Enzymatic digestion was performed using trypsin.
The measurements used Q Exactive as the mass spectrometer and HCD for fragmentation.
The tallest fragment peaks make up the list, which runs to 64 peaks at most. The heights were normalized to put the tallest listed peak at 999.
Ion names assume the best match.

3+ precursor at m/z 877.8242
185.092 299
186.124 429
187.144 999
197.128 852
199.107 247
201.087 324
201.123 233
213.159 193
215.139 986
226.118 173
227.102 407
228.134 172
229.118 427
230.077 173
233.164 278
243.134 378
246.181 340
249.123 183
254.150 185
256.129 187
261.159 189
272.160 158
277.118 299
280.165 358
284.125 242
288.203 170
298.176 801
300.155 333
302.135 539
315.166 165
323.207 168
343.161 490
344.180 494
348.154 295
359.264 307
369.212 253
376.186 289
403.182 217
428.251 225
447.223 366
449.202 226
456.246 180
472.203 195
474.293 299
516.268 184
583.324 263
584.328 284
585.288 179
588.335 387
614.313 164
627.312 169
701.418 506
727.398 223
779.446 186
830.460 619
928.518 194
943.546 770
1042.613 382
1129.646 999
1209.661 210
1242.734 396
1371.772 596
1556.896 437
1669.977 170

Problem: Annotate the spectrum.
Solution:
mz,ion
187.144,a2
1129.646,y10
215.139,b2
197.128,b2-H2O
298.176,b3-H2O
943.546,y8
830.460,y7
1371.772,y12
302.135,internal TAE
701.418,y6
343.161,internal LND
1556.896,y13
229.118,internal ID
1242.734,y11
588.335,y5
1042.613,y9
243.134,internal EL
447.223,internal FIDA
246.181,y2
300.155,internal IDA
201.087,internal AE
359.264,y3
277.118,internal EF
474.293,y4
348.154,internal AEF
376.186,internal FID
233.164,internal FI-CO
369.212,b4-H2O
284.125,internal TAE-H2O
201.123,internal LS
449.202,internal TAEF
428.251,internal IK[+57.0215]E
403.182,internal TTAE
472.203,internal ELND
928.518,y16++
213.159,internal VL
261.159,internal FI
516.268,b5
249.123,internal EF-CO
456.246,internal LNDL
230.077,internal ND
228.134,internal LN
1669.977,y14
315.166,internal K[+57.0215]E

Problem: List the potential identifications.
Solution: LTTAEFIDAIK[+57.0215]ELSVLELNDLVK (85%); else anything else (15%)